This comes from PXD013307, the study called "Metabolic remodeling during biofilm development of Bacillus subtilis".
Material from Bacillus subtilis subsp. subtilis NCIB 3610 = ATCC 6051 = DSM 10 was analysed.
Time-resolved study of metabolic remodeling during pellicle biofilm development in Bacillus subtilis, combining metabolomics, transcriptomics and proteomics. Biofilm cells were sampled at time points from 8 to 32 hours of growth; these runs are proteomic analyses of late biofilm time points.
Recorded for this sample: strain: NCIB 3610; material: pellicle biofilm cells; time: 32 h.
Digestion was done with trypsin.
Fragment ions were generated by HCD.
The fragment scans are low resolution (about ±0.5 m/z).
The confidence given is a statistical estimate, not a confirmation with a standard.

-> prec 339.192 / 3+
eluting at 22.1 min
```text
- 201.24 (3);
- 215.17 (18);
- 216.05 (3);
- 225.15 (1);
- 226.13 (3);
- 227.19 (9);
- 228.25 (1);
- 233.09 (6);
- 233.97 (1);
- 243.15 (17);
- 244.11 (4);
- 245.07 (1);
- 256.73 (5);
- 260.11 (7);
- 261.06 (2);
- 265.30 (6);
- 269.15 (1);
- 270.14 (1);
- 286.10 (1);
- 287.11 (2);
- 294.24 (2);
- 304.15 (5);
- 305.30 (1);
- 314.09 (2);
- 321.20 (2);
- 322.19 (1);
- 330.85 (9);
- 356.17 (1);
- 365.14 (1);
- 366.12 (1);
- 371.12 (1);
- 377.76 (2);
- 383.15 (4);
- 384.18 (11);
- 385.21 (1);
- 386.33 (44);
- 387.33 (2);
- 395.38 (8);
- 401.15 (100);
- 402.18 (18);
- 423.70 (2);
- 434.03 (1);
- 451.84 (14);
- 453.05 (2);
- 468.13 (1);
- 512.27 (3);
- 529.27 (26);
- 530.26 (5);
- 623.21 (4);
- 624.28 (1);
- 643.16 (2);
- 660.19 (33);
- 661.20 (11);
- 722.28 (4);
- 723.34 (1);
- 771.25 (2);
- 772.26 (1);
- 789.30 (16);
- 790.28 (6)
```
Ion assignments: y3 at 401.15, y6-H2O(2+) at 386.33, y5 at 660.19, y4 at 529.27, y3 M+1 at 402.18, y6 at 789.30, y7(2+) at 451.84, y3-NH3 at 384.18, y5 M+1 at 661.20, y5(2+) at 330.85, b2 at 227.19, y6(2+) at 395.38, y4(2+) at 265.30, y6 M+1 at 790.28, y4 M+1 at 530.26, y2 at 304.15, y3-H2O at 383.15, y3(2+) at 201.24, y4-NH3 at 512.27, y3-NH3 M+1 at 385.21
Top candidate: IIEMKPER [0.99]
Intensity explained: 75%
Bonds covered: 6 of 7
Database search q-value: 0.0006
Protein: Aspartokinase 1 (dapG, Q04795)
Protein's organism: Bacillus subtilis
Residues the ladder does not order: E7-R8